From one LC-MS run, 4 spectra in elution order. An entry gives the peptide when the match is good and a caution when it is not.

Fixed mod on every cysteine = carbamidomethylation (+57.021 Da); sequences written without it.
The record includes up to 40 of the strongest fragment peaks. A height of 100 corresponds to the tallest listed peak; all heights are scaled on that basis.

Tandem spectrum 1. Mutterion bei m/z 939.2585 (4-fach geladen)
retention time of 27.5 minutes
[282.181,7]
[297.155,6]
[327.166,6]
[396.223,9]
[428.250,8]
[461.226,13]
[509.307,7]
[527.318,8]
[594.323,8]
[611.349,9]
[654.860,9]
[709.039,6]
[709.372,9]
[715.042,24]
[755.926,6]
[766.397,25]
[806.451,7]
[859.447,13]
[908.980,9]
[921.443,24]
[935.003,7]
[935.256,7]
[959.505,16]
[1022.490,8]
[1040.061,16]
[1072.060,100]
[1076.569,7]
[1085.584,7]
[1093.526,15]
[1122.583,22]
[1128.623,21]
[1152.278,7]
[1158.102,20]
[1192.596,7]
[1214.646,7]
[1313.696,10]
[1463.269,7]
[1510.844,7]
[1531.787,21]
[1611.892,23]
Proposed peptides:
1. LSVGAVSSKPTTPTIATPQTVSVPNKVATPM[Oxidation]SVTSQR (90%)
Elemental formula: C161H277N45O55S; Cleavages seen: 17 of 36; Source protein: Transcription initiation factor TFIID subunit 9B (TAF9B, Q9HBM6); Residues: 146-182; Taxon: Homo sapiens; Observed mass: 3753.005 Da; Order not shown by the fragments: L1-V3, G4-A5, S7-K9, P10-T12, P13-T14, P18-Q19, S22-V23, P24-K26, P30-R37
What each peak is:
* 1072.060 = y20++
* 766.397 = y14++
* 921.443 = y8
* 715.042 = y20+++
* 1611.892 = b17
* 1122.583 = y21++
* 1531.787 = y14
* 1128.623 = b12
* 1158.102 = y22++
* 1040.061 = y20-CH4SO++
* 959.505 = y18++
* 1093.526 = y10
* 859.447 = y16++
* 461.226 = y8++
* 1313.696 = y25++
* 611.349 = internal PNKVAT
* 908.980 = y17++
* 654.860 = b14-H2O++
* 1022.490 = y9
* 527.318 = b6
* 428.250 = b5
* 806.451 = b17++
* 509.307 = b6-H2O
* 935.003 = precursor-NH3++++
* 282.181 = b3-H2O
* 1510.844 = b16
* 935.256 = precursor-NH3++++ 13C
* 1076.569 = y31+++
* 1152.278 = y34+++
* 1463.269 = y28++
* 1192.596 = y11
* 1214.646 = y23++
* 755.926 = b16++
* 327.166 = internal TPQ

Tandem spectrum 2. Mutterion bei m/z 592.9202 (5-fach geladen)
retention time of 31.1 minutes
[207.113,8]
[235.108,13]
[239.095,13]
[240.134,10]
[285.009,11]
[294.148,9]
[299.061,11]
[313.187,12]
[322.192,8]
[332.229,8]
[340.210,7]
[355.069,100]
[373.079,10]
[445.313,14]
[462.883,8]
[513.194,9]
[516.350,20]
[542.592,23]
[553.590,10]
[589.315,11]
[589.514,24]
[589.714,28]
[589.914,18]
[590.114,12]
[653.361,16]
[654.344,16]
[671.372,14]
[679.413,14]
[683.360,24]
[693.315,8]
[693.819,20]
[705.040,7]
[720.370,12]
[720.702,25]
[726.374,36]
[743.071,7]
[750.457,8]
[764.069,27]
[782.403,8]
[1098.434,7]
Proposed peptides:
1. QKVDSLLENLEKIEKEQSKQAVEM[Oxidation]K (60%)
Observed mass: 2959.565 Da
What each peak is:
* 726.374 = y18+++
* 589.714 = precursor-NH3^5 13C
* 764.069 = y19+++
* 589.514 = precursor-NH3^5
* 683.360 = y17+++
* 589.914 = precursor-NH3^5 13C2
* 654.344 = b6-NH3
* 653.361 = b6-H2O
* 671.372 = b6
* 590.114 = precursor-NH3^5 13C3
* 589.315 = precursor-H2O^5
* 240.134 = b2-NH3
* 294.148 = y2
* 782.403 = y13++

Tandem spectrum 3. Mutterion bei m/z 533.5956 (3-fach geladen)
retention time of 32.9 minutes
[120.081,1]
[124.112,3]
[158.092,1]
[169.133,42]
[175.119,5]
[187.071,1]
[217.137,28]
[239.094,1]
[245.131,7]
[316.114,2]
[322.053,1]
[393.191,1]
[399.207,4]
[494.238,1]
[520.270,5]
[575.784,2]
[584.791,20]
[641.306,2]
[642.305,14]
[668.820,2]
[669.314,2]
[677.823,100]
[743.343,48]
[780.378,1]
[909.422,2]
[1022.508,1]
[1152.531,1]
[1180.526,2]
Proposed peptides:
1. LMADELERFTSMR (99%)
Elemental formula: C67H111N19O22S2; Cleavages seen: 10 of 12; Source protein: Protein diaphanous homolog 1 (DIAPH1, O60610); Residues: 44-56; Taxon: Homo sapiens; Observed mass: 1597.765 Da; Order not shown by the fragments: L6-E7, S11-M12
What each peak is:
* 677.823 = y11++
* 743.343 = y12++
* 217.137 = a2
* 584.791 = y9++
* 642.305 = y10++
* 245.131 = b2
* 520.270 = y8++
* 175.119 = y1
* 399.207 = y6++
* 641.306 = y5
* 575.784 = y9-H2O++
* 909.422 = y7-NH3
* 316.114 = internal ADE
* 669.314 = y11-NH3++
* 668.820 = y11-H2O++
* 187.071 = internal AD
* 1022.508 = y8-NH3
* 120.081 = imm. F
* 494.238 = y4
* 780.378 = y6-NH3
* 158.092 = y1-NH3
* 393.191 = y3

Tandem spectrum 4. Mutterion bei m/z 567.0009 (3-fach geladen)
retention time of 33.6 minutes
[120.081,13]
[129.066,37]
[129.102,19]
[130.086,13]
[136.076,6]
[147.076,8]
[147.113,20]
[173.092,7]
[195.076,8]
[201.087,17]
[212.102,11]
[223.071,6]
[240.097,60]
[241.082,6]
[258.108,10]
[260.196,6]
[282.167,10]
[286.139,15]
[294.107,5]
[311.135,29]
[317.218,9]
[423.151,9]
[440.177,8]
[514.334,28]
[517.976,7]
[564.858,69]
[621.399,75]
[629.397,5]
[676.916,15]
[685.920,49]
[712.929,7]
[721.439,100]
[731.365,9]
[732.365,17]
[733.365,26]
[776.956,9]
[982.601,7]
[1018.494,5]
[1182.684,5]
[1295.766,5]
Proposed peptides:
1. EQAELTGLRLASLGLK (99%)
Elemental formula: C74H131N21O24; Cleavages seen: 8 of 15; Source protein: Serine/threonine-protein phosphatase PGAM5, mitochondrial (PGAM5, Q96HS1); Residues: 126-141; Taxon: Homo sapiens; Observed mass: 1697.981 Da; Order not shown by the fragments: E1-Q2, G7-L13
What each peak is:
* 721.439 = y14++
* 621.399 = y12++
* 564.858 = y11++
* 240.097 = b2-H2O
* 685.920 = y13++
* 311.135 = b3-H2O
* 514.334 = y10++
* 147.113 = y1
* 129.102 = y1-H2O
* 201.087 = internal AE
* 676.916 = y13-H2O++
* 130.086 = y1-NH3
* 258.108 = b2
* 776.956 = y15-NH3++
* 317.218 = y3
* 440.177 = b4-H2O
* 173.092 = internal AE-CO
* 712.929 = y14-NH3++
* 241.082 = b2-NH3
* 260.196 = y2

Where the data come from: Species: Homo sapiens. Protein interactome samples (immunoprecipitation and other strategies) from HEK293T cells, digested and analysed by LC-MS/MS on a Q Exactive. Experimental condition: strain: HEK293T; material: cells. Enzyme: trypsin. Ion dissociation was performed by HCD.